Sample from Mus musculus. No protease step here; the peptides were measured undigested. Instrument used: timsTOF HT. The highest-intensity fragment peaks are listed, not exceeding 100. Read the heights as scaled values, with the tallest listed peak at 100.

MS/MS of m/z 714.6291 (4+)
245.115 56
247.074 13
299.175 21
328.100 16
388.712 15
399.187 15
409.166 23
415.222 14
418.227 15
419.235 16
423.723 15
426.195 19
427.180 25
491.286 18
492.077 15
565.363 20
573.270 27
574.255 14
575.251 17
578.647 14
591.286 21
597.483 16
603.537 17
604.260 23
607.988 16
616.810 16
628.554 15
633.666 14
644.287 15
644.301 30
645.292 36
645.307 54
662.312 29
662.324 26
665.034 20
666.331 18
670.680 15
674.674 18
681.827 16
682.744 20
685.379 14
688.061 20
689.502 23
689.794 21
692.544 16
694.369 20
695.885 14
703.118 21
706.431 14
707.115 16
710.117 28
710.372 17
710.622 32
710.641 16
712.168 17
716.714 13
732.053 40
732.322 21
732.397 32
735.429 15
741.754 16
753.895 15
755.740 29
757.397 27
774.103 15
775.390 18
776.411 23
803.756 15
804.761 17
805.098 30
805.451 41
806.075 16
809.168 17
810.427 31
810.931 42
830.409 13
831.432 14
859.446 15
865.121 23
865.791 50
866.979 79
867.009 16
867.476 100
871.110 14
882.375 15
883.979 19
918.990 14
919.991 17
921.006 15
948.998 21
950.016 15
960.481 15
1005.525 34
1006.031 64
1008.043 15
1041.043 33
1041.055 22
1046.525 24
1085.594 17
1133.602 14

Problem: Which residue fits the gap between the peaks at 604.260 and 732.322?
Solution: The residue mass of glutamine (Q) is 128.059, which matches the gap of 128.062.

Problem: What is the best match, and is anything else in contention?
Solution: {"QDTVFALANYILFKGKWKQPFDPE": "99%"}

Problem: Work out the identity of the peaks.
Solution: y2 (245.115); y5 (604.260); y6 (732.322); y12^2 (753.895); y13^2 (810.427); y14^2 (866.979); y16^2 (1005.525); y16^3 (670.680); y17^2 (1041.043); y17^3 (694.369); y18^3 (732.053); y19^3 (755.740); y20^3 (804.761); b5 (591.286); b6 (662.312); b7 (775.390); b9 (960.481); b4-18 (426.195); b4-17 (427.180); b5-18 (573.270); b5-17 (574.255); b6-18 (644.301); b6-17 (645.292); b7-18 (757.397); prec-18^4 (710.117); prec-17^4 (710.372); prec-17^4 iso1 (710.622); y20^3 iso1 (805.098); y13^2 iso1 (810.931); y14^2 iso1 (867.476); y16^2 iso1 (1006.031)

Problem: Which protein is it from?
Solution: Alpha-1-antitrypsin 1-4 (Serpina1d, Q00897), residues 196 to 219.

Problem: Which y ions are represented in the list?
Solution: y2, y5, y6, y12, y13, y14, y16, y17, y18, y19 and y20.

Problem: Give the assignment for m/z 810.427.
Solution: Peak m/z 810.427 -> y13^2: the last 13 residues (LFKGKWKQPFDPE), charge 2+.

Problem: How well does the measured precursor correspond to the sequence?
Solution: Computed m/z 714.6246, giving +6.3 ppm error.